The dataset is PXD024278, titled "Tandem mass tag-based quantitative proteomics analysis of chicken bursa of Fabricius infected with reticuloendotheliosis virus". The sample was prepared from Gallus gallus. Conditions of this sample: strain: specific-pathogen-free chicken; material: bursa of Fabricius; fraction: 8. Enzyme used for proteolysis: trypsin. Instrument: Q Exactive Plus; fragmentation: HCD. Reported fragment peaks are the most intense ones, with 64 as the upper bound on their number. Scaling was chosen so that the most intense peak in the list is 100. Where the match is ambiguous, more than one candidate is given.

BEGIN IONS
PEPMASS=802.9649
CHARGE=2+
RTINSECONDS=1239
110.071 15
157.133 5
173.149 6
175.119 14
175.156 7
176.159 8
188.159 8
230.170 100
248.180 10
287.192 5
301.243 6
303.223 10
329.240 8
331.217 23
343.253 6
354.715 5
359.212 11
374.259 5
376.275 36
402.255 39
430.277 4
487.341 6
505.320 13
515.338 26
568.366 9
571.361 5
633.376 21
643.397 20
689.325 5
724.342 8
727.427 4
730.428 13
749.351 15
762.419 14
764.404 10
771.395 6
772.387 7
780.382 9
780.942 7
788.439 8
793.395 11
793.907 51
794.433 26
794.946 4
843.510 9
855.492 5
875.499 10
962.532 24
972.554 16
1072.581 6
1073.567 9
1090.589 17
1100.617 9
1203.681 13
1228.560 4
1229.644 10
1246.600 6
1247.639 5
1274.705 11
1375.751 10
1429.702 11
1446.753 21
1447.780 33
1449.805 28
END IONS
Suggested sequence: (+229.16)-TAIQSLEQEK(+229.16) (0.99)
Modifications: a TMT 6/10/11-plex tag on the N-terminus and a TMT 6/10/11-plex tag on K10
Formula: C64[13C]8H123N15[15N]2O23
Precursor mass error: -2.1 ppm
Share of listed intensity explained: 52%
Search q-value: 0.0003
Measured neutral mass: 1603.915 Da
Residues the ladder does not order: none
Fragment assignments: 230.170 whole tag, 303.223 a1, 331.217 b1, 374.259 a2, 376.275 y1, 402.255 b2, 487.341 a3, 505.320 y2, 515.338 b3, 633.376 y3, 643.397 b4, 730.428 b5, 762.419 y4, 843.510 b6, 875.499 y5, 962.532 y6, 972.554 b7, 1072.581 y7-H2O, 1073.567 y7-NH3, 1090.589 y7, 1100.617 b8, 1203.681 y8, 1229.644 b9, 1274.705 y9